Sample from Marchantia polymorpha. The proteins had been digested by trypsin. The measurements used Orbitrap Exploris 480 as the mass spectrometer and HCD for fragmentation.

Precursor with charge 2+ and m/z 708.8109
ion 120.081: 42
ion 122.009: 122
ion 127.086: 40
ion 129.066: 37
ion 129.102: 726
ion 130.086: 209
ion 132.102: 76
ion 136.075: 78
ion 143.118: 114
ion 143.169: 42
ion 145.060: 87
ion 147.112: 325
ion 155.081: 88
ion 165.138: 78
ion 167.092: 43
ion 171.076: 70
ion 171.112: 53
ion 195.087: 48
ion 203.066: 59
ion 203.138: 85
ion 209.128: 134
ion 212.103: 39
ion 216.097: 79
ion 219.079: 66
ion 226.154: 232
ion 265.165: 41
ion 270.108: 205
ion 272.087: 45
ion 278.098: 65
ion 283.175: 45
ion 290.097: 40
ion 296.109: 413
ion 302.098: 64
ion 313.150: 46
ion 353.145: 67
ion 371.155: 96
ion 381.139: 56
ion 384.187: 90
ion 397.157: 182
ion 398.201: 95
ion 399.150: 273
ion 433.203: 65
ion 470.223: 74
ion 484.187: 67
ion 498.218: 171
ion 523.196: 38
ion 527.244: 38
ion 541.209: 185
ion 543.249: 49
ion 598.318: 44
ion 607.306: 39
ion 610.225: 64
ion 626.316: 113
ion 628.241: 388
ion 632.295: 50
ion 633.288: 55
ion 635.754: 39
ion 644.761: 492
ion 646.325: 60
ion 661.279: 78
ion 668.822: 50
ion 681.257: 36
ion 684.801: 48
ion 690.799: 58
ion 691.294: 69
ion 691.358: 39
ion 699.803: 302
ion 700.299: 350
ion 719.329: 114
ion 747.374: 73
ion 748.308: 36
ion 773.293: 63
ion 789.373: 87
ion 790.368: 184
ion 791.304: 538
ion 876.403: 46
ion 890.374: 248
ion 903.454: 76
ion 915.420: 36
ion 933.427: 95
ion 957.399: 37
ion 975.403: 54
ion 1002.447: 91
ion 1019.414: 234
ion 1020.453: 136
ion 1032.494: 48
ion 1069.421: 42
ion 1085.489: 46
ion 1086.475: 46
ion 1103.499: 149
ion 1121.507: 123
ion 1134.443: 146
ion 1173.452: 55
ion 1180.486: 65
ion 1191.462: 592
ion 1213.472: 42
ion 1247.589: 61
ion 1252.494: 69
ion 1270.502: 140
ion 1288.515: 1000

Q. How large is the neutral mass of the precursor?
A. The m/z less the proton mass (1.00728), all multiplied by 2, is 1415.607 Da.

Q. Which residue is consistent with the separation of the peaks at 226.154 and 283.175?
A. With a residue mass of 57.021, glycine (G) matches the gap of 57.021.

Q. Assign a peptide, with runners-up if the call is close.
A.
- KPGDEVYSGSTC[+45.9877]K (almost certain, 99%)

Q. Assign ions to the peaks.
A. 127.09 is internal-PG-CO | 129.10 is y1-H2O | 130.09 is y1-NH3 | 136.08 is immonium Y | 145.06 is internal-SG | 147.11 is y1 | 155.08 is internal-PG | 209.13 is b2-NH3 | 226.15 is b2 | 265.17 is b3-H2O | 270.11 is internal-PGD | 278.10 is y2-H2O | 283.18 is b3 | 296.11 is y2 | 302.10 is internal-GDE | 397.16 is y3 | 398.20 is b4 | 399.15 is internal-PGDE | 484.19 is y4 | 498.22 is internal-PGDEV | 523.20 is y5-H2O | 527.24 is b5 | 541.21 is y5 | 598.32 is a6 | 610.23 is y6-H2O | 626.32 is b6 | 628.24 is y6 | 635.75 is b12++ | 644.76 is y12++ | 661.28 is internal-PGDEVY | 699.80 is p-H2O++ | 700.30 is p-NH3++ | 773.29 is y7-H2O | 789.37 is b7 | 791.30 is y7 | 876.40 is b8 | 890.37 is y8 | 915.42 is b9-H2O | 933.43 is b9 | 1002.45 is b10-H2O | 1019.41 is y9 | 1020.45 is b10 | 1103.50 is b11-H2O | 1121.51 is b11 | 1134.44 is y10 | 1173.45 is y11-H2O | 1191.46 is y11 | 1252.49 is b12-H2O | 1270.50 is b12 | 1288.52 is y12

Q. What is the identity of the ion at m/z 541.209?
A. The peak at m/z 541.209 is the ion y5, which here means the last 5 residues (GSTCK), charge 1+.

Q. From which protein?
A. P-type H(+)-exporting transporter (AXG93_3255s1050, A0A176VT60), residues 309 to 321 (shared; other genes: 16).

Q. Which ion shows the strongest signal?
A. m/z 1288.515, ion y12, the last 12 residues (PGDEVYSGSTCK), charge 1+.

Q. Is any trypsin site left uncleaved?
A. No missed sites.